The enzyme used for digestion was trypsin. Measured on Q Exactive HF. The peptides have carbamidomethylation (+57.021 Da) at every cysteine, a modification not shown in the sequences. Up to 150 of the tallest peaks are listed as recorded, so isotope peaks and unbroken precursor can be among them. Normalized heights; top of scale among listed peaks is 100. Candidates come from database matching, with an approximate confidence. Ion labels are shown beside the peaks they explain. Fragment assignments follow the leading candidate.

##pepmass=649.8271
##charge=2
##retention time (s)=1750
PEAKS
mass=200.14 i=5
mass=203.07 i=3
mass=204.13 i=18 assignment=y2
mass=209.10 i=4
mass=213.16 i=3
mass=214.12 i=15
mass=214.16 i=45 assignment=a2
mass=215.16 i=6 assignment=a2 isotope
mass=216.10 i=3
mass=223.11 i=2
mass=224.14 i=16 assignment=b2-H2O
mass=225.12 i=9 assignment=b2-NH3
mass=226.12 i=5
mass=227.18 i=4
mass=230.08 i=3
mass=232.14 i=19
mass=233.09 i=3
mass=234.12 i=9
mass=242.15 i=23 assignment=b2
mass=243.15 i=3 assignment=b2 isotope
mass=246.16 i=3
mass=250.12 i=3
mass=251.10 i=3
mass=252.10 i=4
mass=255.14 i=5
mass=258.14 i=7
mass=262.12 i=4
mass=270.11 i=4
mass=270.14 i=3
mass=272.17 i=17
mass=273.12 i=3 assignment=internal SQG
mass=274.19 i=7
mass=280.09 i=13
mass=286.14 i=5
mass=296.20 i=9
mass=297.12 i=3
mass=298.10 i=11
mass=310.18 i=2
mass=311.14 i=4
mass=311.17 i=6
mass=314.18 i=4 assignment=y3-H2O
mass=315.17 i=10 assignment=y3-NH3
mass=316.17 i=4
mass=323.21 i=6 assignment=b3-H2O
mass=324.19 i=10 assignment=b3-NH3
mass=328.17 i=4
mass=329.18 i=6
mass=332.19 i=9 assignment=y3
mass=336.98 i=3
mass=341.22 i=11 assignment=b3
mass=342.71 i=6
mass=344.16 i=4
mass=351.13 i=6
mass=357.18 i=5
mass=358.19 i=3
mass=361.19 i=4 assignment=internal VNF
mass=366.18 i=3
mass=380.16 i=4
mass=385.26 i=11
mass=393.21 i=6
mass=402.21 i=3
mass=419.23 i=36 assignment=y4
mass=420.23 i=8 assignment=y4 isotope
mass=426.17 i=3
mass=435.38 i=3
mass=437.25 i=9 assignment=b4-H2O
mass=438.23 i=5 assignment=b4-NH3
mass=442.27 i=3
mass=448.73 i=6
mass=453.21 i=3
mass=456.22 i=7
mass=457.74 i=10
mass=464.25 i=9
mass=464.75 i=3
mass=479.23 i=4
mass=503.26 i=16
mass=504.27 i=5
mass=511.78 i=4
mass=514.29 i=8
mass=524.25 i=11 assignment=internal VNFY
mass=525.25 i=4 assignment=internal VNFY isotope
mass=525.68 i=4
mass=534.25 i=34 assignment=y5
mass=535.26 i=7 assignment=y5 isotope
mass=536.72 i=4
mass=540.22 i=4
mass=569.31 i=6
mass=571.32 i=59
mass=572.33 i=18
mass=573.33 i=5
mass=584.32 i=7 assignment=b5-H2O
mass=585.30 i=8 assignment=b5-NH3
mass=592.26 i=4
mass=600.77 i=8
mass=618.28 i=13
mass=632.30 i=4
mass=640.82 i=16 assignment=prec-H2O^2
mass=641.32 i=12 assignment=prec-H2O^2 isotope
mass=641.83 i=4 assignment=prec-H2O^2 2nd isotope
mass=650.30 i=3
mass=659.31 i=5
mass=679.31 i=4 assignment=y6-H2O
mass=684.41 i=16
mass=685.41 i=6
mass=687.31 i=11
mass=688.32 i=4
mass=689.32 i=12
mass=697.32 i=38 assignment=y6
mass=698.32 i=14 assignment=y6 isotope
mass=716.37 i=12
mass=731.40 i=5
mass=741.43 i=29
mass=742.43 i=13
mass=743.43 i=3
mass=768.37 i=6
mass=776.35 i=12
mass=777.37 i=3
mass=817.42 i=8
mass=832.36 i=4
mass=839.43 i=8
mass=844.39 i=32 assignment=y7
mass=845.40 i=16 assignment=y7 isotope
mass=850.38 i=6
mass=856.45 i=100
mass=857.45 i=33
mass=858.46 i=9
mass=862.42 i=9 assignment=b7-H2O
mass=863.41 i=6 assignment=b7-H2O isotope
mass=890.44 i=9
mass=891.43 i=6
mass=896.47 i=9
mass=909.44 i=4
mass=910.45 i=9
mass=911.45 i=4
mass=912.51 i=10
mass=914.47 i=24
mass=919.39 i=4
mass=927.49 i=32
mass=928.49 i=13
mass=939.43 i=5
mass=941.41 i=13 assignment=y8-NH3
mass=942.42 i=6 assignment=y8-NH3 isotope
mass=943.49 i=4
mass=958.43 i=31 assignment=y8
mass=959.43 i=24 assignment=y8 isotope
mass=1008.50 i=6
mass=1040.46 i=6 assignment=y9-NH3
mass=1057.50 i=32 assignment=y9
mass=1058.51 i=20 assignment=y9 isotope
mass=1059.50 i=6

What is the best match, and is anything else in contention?
QLVNFYDSQGK, confident, 99%

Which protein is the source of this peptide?
Uncharacterized protein LOC113518173 (LOC113518173, A0A6J1WSV4), residues 132 to 142.

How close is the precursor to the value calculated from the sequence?
Compared with the calculated m/z (649.8224), the error amounts to +7.2 ppm.

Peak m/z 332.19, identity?
The annotation at m/z 332.19 is y3, which stands for the last 3 residues (QGK), charge 1+.

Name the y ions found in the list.
y2, y3, y4, y5, y6, y7, y8 and y9.